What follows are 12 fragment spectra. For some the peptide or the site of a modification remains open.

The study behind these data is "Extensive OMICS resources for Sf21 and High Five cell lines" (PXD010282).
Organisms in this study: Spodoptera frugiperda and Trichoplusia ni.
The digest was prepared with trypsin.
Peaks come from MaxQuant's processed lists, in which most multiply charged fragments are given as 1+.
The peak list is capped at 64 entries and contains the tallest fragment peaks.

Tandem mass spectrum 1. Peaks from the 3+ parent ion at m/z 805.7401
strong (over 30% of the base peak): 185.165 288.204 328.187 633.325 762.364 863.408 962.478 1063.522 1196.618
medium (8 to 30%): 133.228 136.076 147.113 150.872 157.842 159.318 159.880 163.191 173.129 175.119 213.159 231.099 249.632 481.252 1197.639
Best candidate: VLDAPVHLASM(+15.99)TTTVTETEDLR
Conf.: probable, 90%
Lower-ranked matches: nothing close
Modifications: oxidation on M11
Theoretical neutral mass: 2414.1999 Da
Precursor mass error: -0.6 ppm
Order not fixed by the main ion series: V1-L2, A4-T13, T18-D20
Fragment annotation: {"y1": 175.119, "a2": 185.165, "b2": 213.159, "internal TE": 231.099, "y2": 288.204, "b3": 328.187, "y5": 633.325, "y6": 762.364, "y7": 863.408, "y8": 962.478, "y9": 1063.522}

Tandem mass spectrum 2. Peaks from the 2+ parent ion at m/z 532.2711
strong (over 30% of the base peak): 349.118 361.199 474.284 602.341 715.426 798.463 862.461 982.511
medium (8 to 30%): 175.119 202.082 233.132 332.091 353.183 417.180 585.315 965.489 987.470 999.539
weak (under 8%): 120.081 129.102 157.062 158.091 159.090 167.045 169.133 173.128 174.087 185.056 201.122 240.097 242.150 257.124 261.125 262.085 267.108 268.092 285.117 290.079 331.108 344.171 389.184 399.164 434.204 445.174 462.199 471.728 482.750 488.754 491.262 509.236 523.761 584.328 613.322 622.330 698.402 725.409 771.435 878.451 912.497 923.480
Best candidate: SNM(+15.99)IQLWR
Conf.: secure, 99%
Lower-ranked matches: nothing close
Modifications: oxidation on M3
Theoretical neutral mass: 1062.5280 Da
Precursor mass error: -0.4 ppm
Order not fixed by the main ion series: none
Fragment annotation: {"y1-NH3": 158.091, "imm. W": 159.090, "a2": 174.087, "y1": 175.119, "b2-NH3": 185.056, "b2": 202.082, "internal M(+15.99)I-CO": 233.132, "internal IQ": 242.150, "internal M(+15.99)I": 261.125, "internal NM(+15.99)": 262.085, "b3-CH4SO": 285.117, "b3-H2O": 331.108, "b3-NH3": 332.091, "y2-NH3": 344.171, "b3": 349.118, "y2": 361.199, "internal M(+15.99)IQ": 389.184, "a4": 434.204, "b4-NH3": 445.174, "b4": 462.199, "y3": 474.284, "y7++": 488.754, "prec-NH3++": 523.761, "y4-H2O": 584.328, "y4-NH3": 585.315, "y4": 602.341, "y5-NH3": 698.402, "y5": 715.426, "y6-CH4SO": 798.463, "y6": 862.461}

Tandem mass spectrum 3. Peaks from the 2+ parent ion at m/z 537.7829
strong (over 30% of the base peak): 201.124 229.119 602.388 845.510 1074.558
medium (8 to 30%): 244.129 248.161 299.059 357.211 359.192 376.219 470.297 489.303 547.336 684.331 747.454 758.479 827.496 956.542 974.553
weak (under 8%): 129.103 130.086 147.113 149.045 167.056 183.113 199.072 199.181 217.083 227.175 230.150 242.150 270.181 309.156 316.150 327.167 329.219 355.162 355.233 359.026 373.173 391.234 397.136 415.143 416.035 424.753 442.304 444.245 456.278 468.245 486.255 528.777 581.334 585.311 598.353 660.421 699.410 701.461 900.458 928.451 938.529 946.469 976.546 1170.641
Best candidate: (-17.03)-QDTSIRPFK
Conf.: probable, 90%
Lower-ranked matches: nothing close
Modifications: cyclisation to pyroglutamate on the N-terminus
Theoretical neutral mass: 1073.5506 Da
Precursor mass error: +0.6 ppm
Order not fixed by the main ion series: Q1-D2, P7-F8
Fragment annotation: {"y1-H2O": 129.103, "y1-NH3": 130.086, "y1": 147.113, "a2": 199.072, "y3": 391.234, "b4-H2O": 397.136, "b4": 415.143, "y7++": 424.753, "prec-H2O++": 528.777, "y4": 547.336, "y5": 660.421, "b6": 684.331, "y6": 747.454, "a8": 900.458, "b8": 928.451, "prec": 1074.558}

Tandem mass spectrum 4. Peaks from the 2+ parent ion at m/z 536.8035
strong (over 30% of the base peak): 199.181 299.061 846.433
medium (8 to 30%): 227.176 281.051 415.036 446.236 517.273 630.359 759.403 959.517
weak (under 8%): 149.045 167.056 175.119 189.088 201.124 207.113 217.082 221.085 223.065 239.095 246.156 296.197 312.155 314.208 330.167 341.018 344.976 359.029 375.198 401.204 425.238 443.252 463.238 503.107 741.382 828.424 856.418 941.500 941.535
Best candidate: LLSELAAEAR
Conf.: secure, 99%
Lower-ranked matches: nothing close
Modifications: none
Theoretical neutral mass: 1071.5924 Da
Precursor mass error: +0.0 ppm
Order not fixed by the main ion series: none
Fragment annotation: {"y1": 175.119, "internal SE-CO": 189.088, "a2": 199.181, "internal LS": 201.124, "internal SE": 217.082, "b2": 227.176, "y2": 246.156, "b3-H2O": 296.197, "internal LSE-H2O": 312.155, "b3": 314.208, "internal LSE": 330.167, "y3": 375.198, "internal SELA": 401.204, "b4-H2O": 425.238, "b4": 443.252, "y4": 446.236, "y5": 517.273, "y6": 630.359, "y7": 759.403, "y8-H2O": 828.424, "y8": 846.433, "y9-H2O": 941.500, "y9": 959.517}

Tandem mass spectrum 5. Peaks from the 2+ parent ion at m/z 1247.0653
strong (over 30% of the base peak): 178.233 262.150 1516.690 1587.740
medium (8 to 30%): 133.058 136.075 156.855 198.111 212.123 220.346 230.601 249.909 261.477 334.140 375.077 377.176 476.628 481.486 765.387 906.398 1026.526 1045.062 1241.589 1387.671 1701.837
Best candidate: (+42.01)-AGYSEDQLAEFQEAFQLFDSR
Conf.: probable, 90%
Lower-ranked matches: nothing close
Modifications: acetylation on the N-terminus
Theoretical neutral mass: 2492.1132 Da
Precursor mass error: +1.1 ppm
Order not fixed by the main ion series: A1-Y3, S4-L8, F11-F15, Q16-F18, S20-R21
Fragment annotation: {"imm. Y": 136.075, "y2": 262.150, "b3": 334.140, "y3": 377.176, "y6": 765.387, "b8": 906.398, "y11": 1387.671, "y12": 1516.690, "y13": 1587.740}

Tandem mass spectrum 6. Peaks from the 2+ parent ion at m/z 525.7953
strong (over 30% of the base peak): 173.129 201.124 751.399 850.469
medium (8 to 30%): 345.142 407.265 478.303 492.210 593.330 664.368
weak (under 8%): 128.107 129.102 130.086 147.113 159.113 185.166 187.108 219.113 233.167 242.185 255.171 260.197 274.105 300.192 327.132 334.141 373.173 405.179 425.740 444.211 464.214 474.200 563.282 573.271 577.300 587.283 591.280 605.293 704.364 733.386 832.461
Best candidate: SLVSADAFLK
Conf.: secure, 99%
Lower-ranked matches: nothing close
Modifications: none
Theoretical neutral mass: 1049.5757 Da
Precursor mass error: +0.3 ppm
Order not fixed by the main ion series: S1-L2
Fragment annotation: {"y1-H2O": 129.102, "y1-NH3": 130.086, "y1": 147.113, "internal VS-CO": 159.113, "a2": 173.129, "internal VS": 187.108, "b2": 201.124, "internal AF": 219.113, "y2-H2O": 242.185, "y2": 260.197, "internal SAD": 274.105, "b3": 300.192, "internal DAF": 334.141, "internal SADA": 345.142, "internal VSAD": 373.173, "internal ADAF": 405.179, "y3": 407.265, "y8++": 425.740, "y4": 478.303, "y5": 593.330, "y6": 664.368, "y7-H2O": 733.386, "y7": 751.399, "y8-H2O": 832.461, "y8": 850.469}

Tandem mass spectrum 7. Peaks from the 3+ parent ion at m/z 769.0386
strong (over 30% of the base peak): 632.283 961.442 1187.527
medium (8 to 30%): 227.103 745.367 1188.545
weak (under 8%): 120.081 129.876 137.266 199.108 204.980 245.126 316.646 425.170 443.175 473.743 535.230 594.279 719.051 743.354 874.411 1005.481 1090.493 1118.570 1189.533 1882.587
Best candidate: IGTTGTETPFLPESELPEC(+57.02)AR
Conf.: probable, 90%
Lower-ranked matches: nothing close
Modifications: carbamidomethylation on C19
Theoretical neutral mass: 2304.0944 Da
Precursor mass error: -0.2 ppm
Order not fixed by the main ion series: I1-F10, E18-R21
Fragment annotation: {"imm. F": 120.081, "internal TP": 199.108, "internal PE": 227.103, "y5++": 316.646, "internal PESE": 443.175, "y4": 535.230, "y10++": 594.279, "y5": 632.283, "b8-H2O": 743.354, "y6": 745.367, "y7": 874.411, "y8": 961.442, "b10": 1005.481, "y9": 1090.493, "b11": 1118.570, "y10": 1187.527}

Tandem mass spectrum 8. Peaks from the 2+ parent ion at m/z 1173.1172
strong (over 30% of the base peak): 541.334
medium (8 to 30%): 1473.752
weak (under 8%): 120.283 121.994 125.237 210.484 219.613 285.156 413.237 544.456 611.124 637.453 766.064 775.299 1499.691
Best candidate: VQGIFIDVPTYDILDDPPTVK
Conf.: uncertain, 60%
Lower-ranked matches: nothing close
Fragment annotation: {"b3": 285.156, "y5": 541.334, "y13": 1473.752}

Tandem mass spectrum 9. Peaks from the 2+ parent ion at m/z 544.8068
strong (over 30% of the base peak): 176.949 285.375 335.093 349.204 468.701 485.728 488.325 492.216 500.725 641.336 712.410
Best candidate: RSSVPNVTTK
Conf.: uncertain, 60%
Lower-ranked matches: nothing close
Fragment annotation: {"y3": 349.204, "b6": 641.336}

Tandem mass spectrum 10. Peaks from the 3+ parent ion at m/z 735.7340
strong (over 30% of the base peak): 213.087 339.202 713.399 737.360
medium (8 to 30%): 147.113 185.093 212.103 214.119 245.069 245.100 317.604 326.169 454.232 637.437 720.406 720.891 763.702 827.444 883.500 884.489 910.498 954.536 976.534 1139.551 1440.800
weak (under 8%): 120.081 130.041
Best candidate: DPIQVNVGSLDLAAVHTVTQK
Conf.: probable, 90%
Lower-ranked matches: nothing close
Modifications: none
Theoretical neutral mass: 2204.1801 Da
Precursor mass error: +0.0 ppm
Order not fixed by the main ion series: D1-P2, V5-V7, G8-L12, A14-V15, H16-Q20
Fragment annotation: {"y1": 147.113, "a2": 185.093, "b2": 213.087, "b3": 326.169, "internal PIQ": 339.202, "b4": 454.232, "y6": 713.399, "y14++": 720.406, "y8": 883.500, "y9": 954.536}

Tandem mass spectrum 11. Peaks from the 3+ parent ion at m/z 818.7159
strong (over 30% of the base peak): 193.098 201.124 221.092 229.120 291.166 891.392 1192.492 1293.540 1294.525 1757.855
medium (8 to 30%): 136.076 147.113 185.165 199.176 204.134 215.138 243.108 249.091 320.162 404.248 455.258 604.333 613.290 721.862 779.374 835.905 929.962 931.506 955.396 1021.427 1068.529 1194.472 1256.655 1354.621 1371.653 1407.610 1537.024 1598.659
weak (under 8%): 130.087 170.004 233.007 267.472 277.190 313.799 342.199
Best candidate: GYVEM(+15.99)TSIDADTSHDIVEAISGK
Conf.: secure, 99%
Lower-ranked matches: nothing close
Modifications: oxidation on M5
Theoretical neutral mass: 2453.1268 Da
Precursor mass error: -0.4 ppm
Order not fixed by the main ion series: G1-Y2, E4-M5, T12-H14, D15-V17, E18-A19
Fragment annotation: {"y1-NH3": 130.087, "imm. Y": 136.076, "y1": 147.113, "a2": 193.098, "y2": 204.134, "b2": 221.092, "y3": 291.166, "b3": 320.162, "internal IVE": 342.199, "y4": 404.248, "y6": 604.333, "y14++": 721.862, "y15++": 779.374, "y16++": 835.905, "y18++": 929.962, "y9": 931.506, "y12": 1256.655, "y13": 1371.653, "y17": 1757.855}

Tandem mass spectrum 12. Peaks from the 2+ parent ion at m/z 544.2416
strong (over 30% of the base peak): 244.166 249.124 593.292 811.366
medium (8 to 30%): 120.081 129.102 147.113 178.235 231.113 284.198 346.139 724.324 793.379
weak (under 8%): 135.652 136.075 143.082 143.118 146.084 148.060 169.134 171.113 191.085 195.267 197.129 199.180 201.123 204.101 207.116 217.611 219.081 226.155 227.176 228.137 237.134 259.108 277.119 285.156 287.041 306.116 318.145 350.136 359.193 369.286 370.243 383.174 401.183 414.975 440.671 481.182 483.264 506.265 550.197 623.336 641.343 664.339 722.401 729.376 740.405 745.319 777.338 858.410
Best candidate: EFSMSFDPK
Conf.: secure, 99%
Lower-ranked matches: nothing close
Modifications: none
Theoretical neutral mass: 1086.4692 Da
Precursor mass error: -0.5 ppm
Order not fixed by the main ion series: E1-F2, S3-M4
Fragment annotation: {"imm. F": 120.081, "y1-H2O": 129.102, "y1": 147.113, "internal SM-CO": 191.085, "internal SM": 219.081, "y2-H2O": 226.155, "y2": 244.166, "a2": 249.124, "b2-H2O": 259.108, "b2": 277.119, "b3-H2O": 346.139, "internal SFD": 350.136, "y3": 359.193, "y4": 506.265, "y5": 593.292, "y7": 811.366}